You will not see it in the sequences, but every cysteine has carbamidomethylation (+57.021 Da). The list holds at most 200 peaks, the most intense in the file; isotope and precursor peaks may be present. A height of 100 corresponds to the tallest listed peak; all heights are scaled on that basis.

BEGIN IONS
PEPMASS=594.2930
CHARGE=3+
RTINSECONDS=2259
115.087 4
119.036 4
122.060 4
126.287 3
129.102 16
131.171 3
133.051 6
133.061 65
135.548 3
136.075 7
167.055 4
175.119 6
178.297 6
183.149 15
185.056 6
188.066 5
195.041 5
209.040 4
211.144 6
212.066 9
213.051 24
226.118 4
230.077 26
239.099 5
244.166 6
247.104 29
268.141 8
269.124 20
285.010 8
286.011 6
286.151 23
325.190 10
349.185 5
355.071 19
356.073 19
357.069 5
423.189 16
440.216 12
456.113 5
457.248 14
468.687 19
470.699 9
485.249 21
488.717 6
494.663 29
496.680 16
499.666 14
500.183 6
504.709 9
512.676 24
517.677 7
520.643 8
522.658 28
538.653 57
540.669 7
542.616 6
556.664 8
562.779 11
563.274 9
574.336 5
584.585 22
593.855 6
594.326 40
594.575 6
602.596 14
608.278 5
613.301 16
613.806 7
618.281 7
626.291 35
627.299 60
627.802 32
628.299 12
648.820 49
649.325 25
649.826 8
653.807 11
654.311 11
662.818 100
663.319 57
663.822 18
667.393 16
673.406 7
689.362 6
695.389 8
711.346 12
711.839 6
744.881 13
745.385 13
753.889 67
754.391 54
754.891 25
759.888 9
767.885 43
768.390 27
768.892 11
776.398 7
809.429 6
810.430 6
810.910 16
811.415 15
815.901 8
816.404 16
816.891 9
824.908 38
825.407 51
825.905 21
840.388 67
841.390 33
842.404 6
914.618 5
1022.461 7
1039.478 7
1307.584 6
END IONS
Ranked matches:
1. ERPQDVDQREAPLNN, probability 99%
Modified residues: none
Elemental formula: C72H117N25O28
Calculated mass: 1779.8500 Da
Mass error: +4.0 ppm
Bond coverage: 9 of 14
From protein: RAC-alpha serine/threonine-protein kinase (AKT1, P31749)
Protein positions: 40-54
Protein's organism: Homo sapiens
Stretches of unproven order: E1-R2, P3-D5, V6-D7, Q8-R9
Peak identities: 133.061 (y1); 183.149 (PL-CO internal); 211.144 (PL internal); 226.118 (PQ internal); 230.077 (y2-NH3); 247.104 (y2); 268.141 (b2-H2O); 269.124 (b2-NH3); 286.151 (b2); 325.190 (PLN internal); 440.216 (y4-NH3); 485.249 (QREA internal); 562.779 (b9^2); 608.278 (b5-H2O); 626.291 (b5); 627.299 (b10^2); 627.802 (b10^2+i); 628.299 (b10^2+2i); 653.807 (b11-H2O^2); 654.311 (b11-H2O^2+i); 662.818 (b11^2); 663.319 (b11^2+i); 663.822 (b11^2+2i); 711.346 (b12^2); 767.885 (b13^2); 768.390 (b13^2+i); 768.892 (b13^2+2i); 815.901 (b14-H2O^2); 816.404 (b14-NH3^2); 824.908 (b14^2); 825.407 (b14^2+i); 825.905 (b14^2+2i); 840.388 (b7); 841.390 (b7+i); 1039.478 (y9-NH3)

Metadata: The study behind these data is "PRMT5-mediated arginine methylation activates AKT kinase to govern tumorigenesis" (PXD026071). Derived from Homo sapiens. Sample details: strain: HEK293T; material: cells; genotype: HA-AKT1 overexpression; time: 48 h post transfection; extract: HA immunoprecipitation, AKT1 gel band. Proteolysis: trypsin. Recorded with HCD fragmentation (instrument: Orbitrap Fusion Lumos).